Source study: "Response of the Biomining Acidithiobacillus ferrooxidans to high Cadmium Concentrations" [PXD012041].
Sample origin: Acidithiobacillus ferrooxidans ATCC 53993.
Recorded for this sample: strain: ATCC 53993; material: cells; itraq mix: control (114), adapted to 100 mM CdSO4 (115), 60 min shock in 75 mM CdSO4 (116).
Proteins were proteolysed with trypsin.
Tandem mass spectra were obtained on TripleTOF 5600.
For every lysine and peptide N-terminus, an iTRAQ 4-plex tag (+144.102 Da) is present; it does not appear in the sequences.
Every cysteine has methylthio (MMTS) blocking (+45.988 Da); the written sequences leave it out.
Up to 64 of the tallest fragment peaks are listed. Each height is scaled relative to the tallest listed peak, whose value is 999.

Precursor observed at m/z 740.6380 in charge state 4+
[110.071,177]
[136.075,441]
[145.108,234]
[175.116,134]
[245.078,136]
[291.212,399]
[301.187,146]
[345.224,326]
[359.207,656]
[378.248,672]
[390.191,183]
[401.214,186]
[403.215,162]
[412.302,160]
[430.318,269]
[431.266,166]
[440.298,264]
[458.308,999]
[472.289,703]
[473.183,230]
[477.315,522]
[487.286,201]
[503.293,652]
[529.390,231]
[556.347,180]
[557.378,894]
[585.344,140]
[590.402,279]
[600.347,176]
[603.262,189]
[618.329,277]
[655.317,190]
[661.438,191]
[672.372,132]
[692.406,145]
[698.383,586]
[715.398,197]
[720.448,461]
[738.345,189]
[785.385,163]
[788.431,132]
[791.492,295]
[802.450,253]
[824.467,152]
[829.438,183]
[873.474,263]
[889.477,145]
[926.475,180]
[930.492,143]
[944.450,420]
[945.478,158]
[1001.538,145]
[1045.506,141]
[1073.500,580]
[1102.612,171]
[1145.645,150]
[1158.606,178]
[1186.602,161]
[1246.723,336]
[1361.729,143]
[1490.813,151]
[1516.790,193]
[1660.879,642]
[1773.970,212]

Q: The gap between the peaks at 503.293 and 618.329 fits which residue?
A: That is a gap of 115.036, so it matches aspartate (D) (residue mass 115.027).

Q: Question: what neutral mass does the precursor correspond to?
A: 2958.523 Da, calculated as (m/z − 1.00728) × 4.

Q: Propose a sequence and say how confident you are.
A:
#1 VDLPEMDELLGIEDTKAALDLNTR	0.99

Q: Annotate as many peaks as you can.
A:
- b3, 472.289
- b2, 359.207
- y4, 503.293
- y14, 1660.879
- b5, 698.383
- b8, 1073.500
- b7, 944.450
- y10, 1246.723
- y5, 618.329
- y8, 873.474
- y7, 802.450
- whole tag, 145.108
- y15, 1773.970
- b6, 829.438
- y12, 1490.813
- y11, 1361.729
- y1, 175.116
- y11-H2O 2+, 672.372

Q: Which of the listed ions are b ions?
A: b2, b3, b5, b6, b7 and b8.